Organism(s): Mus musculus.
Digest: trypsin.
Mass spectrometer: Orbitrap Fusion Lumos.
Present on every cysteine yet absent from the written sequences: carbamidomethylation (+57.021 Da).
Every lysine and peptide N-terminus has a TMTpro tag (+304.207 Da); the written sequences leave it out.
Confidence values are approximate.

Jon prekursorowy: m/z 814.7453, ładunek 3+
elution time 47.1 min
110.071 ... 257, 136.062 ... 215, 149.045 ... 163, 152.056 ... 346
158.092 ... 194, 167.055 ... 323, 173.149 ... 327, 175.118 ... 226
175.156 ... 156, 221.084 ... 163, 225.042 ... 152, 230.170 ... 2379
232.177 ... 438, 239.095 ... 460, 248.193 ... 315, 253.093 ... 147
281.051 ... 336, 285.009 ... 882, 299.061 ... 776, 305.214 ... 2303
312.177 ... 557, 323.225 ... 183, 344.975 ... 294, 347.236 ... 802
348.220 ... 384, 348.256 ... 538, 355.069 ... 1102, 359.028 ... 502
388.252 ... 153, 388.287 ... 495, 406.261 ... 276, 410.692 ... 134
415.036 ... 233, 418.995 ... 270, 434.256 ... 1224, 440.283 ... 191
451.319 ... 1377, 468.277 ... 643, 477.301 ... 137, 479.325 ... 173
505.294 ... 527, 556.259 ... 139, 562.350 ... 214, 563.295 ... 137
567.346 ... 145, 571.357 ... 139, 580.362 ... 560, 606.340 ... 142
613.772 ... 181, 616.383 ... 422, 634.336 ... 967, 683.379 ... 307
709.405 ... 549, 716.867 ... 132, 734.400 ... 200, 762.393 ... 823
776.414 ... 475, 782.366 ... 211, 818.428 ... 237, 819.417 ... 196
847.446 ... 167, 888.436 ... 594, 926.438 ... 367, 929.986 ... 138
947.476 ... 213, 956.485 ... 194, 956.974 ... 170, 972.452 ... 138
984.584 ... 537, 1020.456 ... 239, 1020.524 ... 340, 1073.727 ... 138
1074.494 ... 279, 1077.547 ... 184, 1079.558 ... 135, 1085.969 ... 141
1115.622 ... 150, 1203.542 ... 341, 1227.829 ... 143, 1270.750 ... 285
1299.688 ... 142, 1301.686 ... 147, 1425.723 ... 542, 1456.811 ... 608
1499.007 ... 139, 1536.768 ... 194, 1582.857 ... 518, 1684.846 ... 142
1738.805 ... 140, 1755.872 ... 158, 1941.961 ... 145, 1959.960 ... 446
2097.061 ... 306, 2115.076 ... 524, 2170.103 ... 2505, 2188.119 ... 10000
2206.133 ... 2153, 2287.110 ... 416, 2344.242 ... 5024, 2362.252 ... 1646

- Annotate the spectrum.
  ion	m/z
y1	451.319
y2	580.362
y3	709.405
y4²⁺	571.357
y5	1270.750
y7	1456.811
b1	434.256
b2	505.294
b3	634.336
b4	762.393
b5	819.417
y2-H2O	562.350
y9-H3PO4	1582.857
b6-H3PO4	888.436
b8-H3PO4	1074.494
b9-H3PO4	1203.542
b10-H3PO4²⁺	818.428
b12-H3PO4²⁺	947.476
a1	406.261
a2	477.301
a3	606.340
a4	734.400
tag ion	305.214

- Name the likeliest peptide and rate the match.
  EAEQGS(ph)GEEKEEK
Conf.: 99%
Other candidates: -